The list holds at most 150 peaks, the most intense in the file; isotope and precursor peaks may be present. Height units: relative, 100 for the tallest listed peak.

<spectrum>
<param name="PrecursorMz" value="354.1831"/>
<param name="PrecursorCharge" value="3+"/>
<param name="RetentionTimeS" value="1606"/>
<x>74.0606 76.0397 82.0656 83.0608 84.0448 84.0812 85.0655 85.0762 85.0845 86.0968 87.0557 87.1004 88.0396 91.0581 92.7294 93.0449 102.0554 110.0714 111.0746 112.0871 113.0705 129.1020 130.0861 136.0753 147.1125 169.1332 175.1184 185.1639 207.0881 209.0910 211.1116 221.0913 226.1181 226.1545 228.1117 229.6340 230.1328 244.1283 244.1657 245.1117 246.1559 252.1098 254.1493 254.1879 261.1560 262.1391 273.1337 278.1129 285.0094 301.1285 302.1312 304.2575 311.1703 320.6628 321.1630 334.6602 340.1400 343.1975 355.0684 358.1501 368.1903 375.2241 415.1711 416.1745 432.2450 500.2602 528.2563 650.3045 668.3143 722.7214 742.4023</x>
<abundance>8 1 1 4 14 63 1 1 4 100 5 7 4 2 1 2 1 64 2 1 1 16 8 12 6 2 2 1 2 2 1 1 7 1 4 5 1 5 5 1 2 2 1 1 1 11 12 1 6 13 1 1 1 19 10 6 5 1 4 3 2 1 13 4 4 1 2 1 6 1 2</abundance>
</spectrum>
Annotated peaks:
m/z 86.0968: Imm-L/I
m/z 110.0714: Imm-H
m/z 84.0812: Imm-K-NH3
m/z 129.1020: y1-H2O
m/z 415.1711: b4
m/z 301.1285: b2
m/z 136.0753: Imm-Y
m/z 273.1337: a2
m/z 262.1391: y2
m/z 130.0861: y1-NH3
m/z 74.0606: y1++
m/z 87.1004: Imm-L/I isotope
m/z 147.1125: y1
m/z 668.3143: b7-H2O
m/z 334.6602: b7-H2O++
m/z 340.1400: b3-H2O
m/z 244.1283: y2-H2O
m/z 416.1745: b4 isotope
m/z 432.2450: y4
m/z 85.0845: Imm-K-NH3 isotope
m/z 358.1501: b3
m/z 742.4023: y8-H2O
m/z 528.2563: b5
m/z 111.0746: Imm-H isotope
m/z 375.2241: y3
m/z 278.1129: internal YGG
m/z 245.1117: y2-NH3
m/z 500.2602: a5
m/z 302.1312: b2 isotope
m/z 343.1975: y7-H2O++
m/z 221.0913: internal YG
Call: HYGGLTGLN(deam)K (prob. 99%)
Mods: deamidation on N9; Chemical formula: C47H73N13O15; Monoisotopic mass: 1059.5349 Da; Precursor error: -7.0 ppm; Share of listed intensity explained: 75%; Backbone bonds with an ion: 8 of 9; Neutral mass: 1059.527 Da

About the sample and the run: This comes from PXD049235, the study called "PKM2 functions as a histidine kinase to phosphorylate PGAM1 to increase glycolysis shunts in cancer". Derived from Homo sapiens. The study asks how PGAM1 activity is upregulated in tumour cells and shows that PKM2 acts as a histidine kinase that phosphorylates PGAM1 at H11, which requires prior Src-mediated Y119 phosphorylation. The sample: strain: A549; material: cells; extract: PGAM1 immunoprecipitate, in-gel digest. Peptides were produced with trypsin as the protease. Recorded with HCD fragmentation (instrument: Q Exactive HF).